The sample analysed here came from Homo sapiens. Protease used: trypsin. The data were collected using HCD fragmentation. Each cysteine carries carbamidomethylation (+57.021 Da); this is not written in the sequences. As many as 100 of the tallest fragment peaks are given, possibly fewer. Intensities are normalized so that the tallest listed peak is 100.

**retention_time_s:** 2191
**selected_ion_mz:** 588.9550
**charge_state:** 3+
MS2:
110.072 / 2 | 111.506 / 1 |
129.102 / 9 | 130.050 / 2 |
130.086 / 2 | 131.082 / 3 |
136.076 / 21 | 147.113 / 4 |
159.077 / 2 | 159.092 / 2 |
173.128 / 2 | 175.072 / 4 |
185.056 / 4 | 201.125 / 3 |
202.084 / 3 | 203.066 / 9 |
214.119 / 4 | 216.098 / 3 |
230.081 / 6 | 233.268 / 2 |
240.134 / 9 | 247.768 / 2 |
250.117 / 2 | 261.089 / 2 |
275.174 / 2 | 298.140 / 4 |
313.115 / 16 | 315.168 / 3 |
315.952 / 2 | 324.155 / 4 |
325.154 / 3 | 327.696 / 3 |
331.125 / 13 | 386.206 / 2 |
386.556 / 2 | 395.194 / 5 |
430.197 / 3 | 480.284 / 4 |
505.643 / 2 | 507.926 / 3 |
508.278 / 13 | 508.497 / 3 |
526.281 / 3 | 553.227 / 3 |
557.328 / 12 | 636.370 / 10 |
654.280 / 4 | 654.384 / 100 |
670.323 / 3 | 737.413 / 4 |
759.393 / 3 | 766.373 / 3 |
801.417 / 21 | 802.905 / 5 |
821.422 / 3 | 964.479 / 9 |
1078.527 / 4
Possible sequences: {"DSQVGTVNYM[Oxidation]PPEAIK": 0.99}
PTMs: oxidation on M10
Intensity explained: 78%
Bond coverage: 9 of 15
Assignments: 147.11 -> y1, 557.33 -> y5, 654.38 -> y6, 327.70 -> y6^2+, 801.42 -> y7, 964.48 -> y8, 1078.53 -> y9, 203.07 -> b2, 331.13 -> b3, 430.20 -> b4, 129.10 -> y1-H2O, 130.09 -> y1-NH3, 636.37 -> y6-H2O, 185.06 -> b2-H2O, 313.12 -> b3-H2O, 175.07 -> a2, 131.08 -> internal-GT-CO, 159.08 -> internal-GT, 173.13 -> internal-TV-CO, 201.13 -> internal-TV, 214.12 -> internal-VN, 216.10 -> internal-SQ, 298.14 -> internal-PEA, 315.17 -> internal-SQV, 324.16 -> internal-PPE, 386.21 -> internal-QVGT, 395.19 -> internal-PPEA, 508.28 -> internal-PPEAI, 136.08 -> Y immonium